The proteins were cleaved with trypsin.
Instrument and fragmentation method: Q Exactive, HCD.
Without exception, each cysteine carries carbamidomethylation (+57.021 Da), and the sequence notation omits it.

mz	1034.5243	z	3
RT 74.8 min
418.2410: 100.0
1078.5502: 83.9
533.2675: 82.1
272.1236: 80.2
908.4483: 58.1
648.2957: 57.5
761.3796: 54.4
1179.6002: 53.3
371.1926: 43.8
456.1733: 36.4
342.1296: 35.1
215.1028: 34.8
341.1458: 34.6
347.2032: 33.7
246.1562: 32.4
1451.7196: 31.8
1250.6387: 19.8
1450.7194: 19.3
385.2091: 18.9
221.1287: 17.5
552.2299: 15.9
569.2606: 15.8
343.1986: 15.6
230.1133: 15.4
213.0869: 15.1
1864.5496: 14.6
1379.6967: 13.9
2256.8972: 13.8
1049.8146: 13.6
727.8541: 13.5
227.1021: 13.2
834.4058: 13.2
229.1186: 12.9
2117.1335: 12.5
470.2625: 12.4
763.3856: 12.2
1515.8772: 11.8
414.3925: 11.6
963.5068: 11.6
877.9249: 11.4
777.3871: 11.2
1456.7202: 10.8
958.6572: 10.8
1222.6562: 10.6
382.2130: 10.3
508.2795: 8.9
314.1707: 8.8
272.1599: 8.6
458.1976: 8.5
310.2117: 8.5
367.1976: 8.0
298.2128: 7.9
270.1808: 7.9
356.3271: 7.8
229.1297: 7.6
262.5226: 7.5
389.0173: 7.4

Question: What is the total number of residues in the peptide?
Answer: The peptide is 29 residues long.

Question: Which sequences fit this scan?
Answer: NPEDLKWDAIGVDVVAEATGLFLDDATAR
Assignment confidence: secure, 99%
Alternative assignments: n/a

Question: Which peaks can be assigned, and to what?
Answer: 215.10 internal-VD, 227.10 internal-PE, 229.12 internal-DL, 229.13 y2-NH3, 230.11 internal-ATG, 246.16 y2, 270.18 internal-IGV, 272.12 internal-GVD, 272.16 internal-TGL, 314.17 internal-VDV, 341.15 b3, 342.13 internal-PED, 343.20 internal-ATGL, 347.20 y3, 371.19 internal-GVDV, 385.21 internal-IGVD, 418.24 y4, 456.17 b4, 533.27 y5, 552.23 b5-NH3, 569.26 b5, 648.30 y6, 761.38 y7, 908.45 y8, 1078.55 y10, 1179.60 y11, 1250.64 y12, 1450.72 y14, 1451.72 y14 13C

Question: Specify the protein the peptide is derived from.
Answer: Glyceraldehyde-3-phosphate dehydrogenase (gap, A0ABR9Z431), residues 79 to 107; the same sequence is also encoded elsewhere (other genes: 1).